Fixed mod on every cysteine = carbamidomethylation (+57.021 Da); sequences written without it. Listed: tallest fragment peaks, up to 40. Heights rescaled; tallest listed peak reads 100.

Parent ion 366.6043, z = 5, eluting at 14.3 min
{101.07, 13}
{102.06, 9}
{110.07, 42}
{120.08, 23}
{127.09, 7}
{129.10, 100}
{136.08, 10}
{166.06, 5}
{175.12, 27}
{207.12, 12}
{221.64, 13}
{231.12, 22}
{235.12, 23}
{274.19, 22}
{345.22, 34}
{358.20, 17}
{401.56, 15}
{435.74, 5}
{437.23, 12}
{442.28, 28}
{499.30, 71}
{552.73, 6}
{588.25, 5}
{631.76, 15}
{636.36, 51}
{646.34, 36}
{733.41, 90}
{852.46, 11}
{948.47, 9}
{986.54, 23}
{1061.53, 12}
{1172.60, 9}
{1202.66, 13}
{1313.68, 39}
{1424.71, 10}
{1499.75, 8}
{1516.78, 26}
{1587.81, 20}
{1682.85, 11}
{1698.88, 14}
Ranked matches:
- LKAGEQGFKHPHGPAVR 0.99
Mods: none | Formula: C82H129N27O21 | Share of listed intensity explained: 57% | Cleavages seen: 10 of 16 | Protein match: Uncharacterized protein (ACA1_206740, L8GY78) | Protein's organism: Acanthamoeba castellanii
Fragment annotation:
ion	m/z
Imm-Q	101.07
Imm-E	102.06
Imm-H	110.07
Imm-F	120.08
y1	175.12
internal HP-CO	207.12
y4 2+	221.64
internal HP	235.12
y2	274.19
y3	345.22
y11 3+	401.56
y8 2+	435.74
y4	442.28
y6	636.36
y7	733.41
y11	1202.66
b12-NH3	1313.68
y14-NH3	1499.75
y14	1516.78
y15	1587.81
y16-NH3	1698.88

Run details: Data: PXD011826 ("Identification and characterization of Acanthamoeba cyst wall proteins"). The sample originates from Acanthamoeba castellanii str. Neff. Experimental condition: strain: Neff; material: purified mature cyst walls. Protein digestion was performed with trypsin.